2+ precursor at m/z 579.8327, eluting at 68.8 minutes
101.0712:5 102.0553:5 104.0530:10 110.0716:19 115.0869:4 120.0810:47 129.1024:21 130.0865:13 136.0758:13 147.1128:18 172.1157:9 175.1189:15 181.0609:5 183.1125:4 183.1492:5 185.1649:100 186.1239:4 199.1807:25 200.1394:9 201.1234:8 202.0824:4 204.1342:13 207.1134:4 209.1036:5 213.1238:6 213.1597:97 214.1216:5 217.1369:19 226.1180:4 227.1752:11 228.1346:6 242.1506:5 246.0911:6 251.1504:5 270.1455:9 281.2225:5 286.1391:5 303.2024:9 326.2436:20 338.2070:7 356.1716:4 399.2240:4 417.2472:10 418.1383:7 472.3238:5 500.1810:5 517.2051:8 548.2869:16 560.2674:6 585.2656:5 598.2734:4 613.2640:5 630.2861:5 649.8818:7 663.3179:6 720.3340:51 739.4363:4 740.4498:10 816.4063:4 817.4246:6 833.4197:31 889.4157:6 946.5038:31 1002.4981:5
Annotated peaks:
104.0530,immonium M
129.1024,y1-H2O
130.0865,y1-NH3
147.1128,y1
185.1649,a2
186.1239,y2-H2O
199.1807,int LL-CO
204.1342,y2
213.1597,b2
227.1752,int LL
246.0911,int MN
286.1391,int LGD
303.2024,y3
326.2436,b3
399.2240,int LLGD
417.2472,y4
418.1383,int GDMN
548.2869,y5
663.3179,y6
720.3340,y7
833.4197,y8
946.5038,y9
Possible identities:
#1 IVLLGDMNVGK, 0.99
Chemical formula: C51H91N13O15S | Theoretical neutral mass: 1157.6478 Da | Explained intensity: 61% | Backbone bonds with an ion: 9 of 10 | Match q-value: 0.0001 | Observed mass: 1157.651 Da | Order not fixed by the main ion series: I1-V2

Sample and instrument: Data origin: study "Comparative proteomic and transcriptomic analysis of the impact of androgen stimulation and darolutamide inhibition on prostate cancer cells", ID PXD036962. The sample comes from Homo sapiens. Sample conditions: strain: VCaP; material: prostate cancer cell line. The proteins had been digested by trypsin. The mass spectrometer used was Q Exactive Plus, with HCD as the fragmentation method.